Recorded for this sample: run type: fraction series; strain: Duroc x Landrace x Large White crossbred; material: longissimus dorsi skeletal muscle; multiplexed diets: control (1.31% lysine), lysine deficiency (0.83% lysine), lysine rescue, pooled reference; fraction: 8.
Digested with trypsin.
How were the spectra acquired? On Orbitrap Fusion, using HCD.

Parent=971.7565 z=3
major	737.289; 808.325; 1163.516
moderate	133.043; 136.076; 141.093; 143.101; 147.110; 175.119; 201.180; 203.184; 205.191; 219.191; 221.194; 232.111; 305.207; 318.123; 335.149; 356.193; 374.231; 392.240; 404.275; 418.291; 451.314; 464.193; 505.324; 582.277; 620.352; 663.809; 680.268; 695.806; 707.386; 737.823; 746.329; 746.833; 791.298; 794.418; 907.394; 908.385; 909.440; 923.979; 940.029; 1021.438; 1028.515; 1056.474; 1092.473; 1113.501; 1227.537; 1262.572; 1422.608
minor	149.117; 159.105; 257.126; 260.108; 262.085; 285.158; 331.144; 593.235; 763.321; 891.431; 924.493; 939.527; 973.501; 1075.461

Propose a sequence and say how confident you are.
[+304.2054]-SLDSSDM[+15.9949]GNYTC[+57.0215]VAANVAGSEEC[+57.0215]R [0.99]

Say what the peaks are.
y_1: 175.119
y_2: 335.149
y_3: 464.193
y_4: 593.235
y_5: 680.268
y_6: 737.289
y_7: 808.325
y_8: 907.394
y_9: 1021.438
y_10: 1092.473
y_11: 1163.516
y_12: 1262.572
y_13: 1422.608
b_1: 392.240
b_2: 505.324
b_3: 620.352
b_4: 707.386
b_5: 794.418
b_6: 909.440
b_7: 1056.474
b_8: 1113.501
b_9: 1227.537
y_2-NH3: 318.123
y_7-NH3: 791.298
y_10-NH3: 1075.461
b_6-H2O: 891.431
internal C[+57.0215]V-CO: 232.111
internal AAN: 257.126
internal C[+57.0215]V: 260.108
internal TC[+57.0215]: 262.085
internal ANV: 285.158
internal C[+57.0215]VA: 331.144
internal VAAN: 356.193
C(cam) immonium: 133.043
Y immonium: 136.076